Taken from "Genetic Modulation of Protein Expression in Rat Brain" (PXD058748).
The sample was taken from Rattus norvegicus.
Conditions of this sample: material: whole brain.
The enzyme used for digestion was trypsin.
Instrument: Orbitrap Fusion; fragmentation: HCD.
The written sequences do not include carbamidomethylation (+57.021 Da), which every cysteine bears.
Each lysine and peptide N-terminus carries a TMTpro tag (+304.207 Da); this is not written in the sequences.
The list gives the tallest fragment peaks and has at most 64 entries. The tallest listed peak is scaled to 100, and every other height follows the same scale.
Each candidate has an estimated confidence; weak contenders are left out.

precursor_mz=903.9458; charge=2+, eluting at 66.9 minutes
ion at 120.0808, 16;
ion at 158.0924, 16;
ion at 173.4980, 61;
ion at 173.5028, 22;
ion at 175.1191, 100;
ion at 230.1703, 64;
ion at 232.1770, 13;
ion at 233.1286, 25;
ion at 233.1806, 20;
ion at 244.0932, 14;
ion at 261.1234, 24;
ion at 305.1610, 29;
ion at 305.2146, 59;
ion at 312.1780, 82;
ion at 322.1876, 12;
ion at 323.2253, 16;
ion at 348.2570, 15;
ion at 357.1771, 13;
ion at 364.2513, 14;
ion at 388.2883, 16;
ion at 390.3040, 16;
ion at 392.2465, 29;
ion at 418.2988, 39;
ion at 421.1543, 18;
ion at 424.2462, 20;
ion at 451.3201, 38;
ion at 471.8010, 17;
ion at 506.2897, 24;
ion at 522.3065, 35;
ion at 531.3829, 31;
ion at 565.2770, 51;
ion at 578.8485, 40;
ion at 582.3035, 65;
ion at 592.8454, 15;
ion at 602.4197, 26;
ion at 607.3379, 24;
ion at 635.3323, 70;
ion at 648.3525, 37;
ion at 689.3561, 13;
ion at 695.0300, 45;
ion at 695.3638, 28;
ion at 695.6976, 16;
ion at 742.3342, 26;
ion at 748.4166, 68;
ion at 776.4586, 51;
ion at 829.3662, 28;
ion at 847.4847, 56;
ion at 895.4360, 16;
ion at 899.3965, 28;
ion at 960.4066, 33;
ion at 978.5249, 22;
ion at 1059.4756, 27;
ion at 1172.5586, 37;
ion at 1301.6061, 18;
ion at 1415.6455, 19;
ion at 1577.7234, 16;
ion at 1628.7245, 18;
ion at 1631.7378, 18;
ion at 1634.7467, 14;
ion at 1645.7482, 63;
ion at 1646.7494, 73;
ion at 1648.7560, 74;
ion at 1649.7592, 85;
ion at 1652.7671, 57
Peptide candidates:
* SNELVMSCPYFR (prob. 0.99)
Modifications: only the fixed ones; Error: +0.3 ppm; Explained intensity: 41%; Bonds covered: 10 of 11; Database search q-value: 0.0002
Marked peaks: 175.12 is y1; 635.33 is b3; 748.42 is b4; 582.30 is y4; 305.21 is intact tag; 847.48 is b5; 565.28 is y4-NH3; 1172.56 is y9; 960.41 is y7; 392.25 is b1; 305.16 is y2-NH3; 829.37 is y6; 1059.48 is y8; 742.33 is y5; 607.34 is a3; 506.29 is b2; 978.52 is b6; 1415.65 is y11; 421.15 is CPY internal; 1301.61 is y10; 895.44 is precursor-NH3^2+; 158.09 is y1-NH3; 120.08 is Imm-F; 364.25 is a1; 357.18 is NEL internal; 322.19 is y2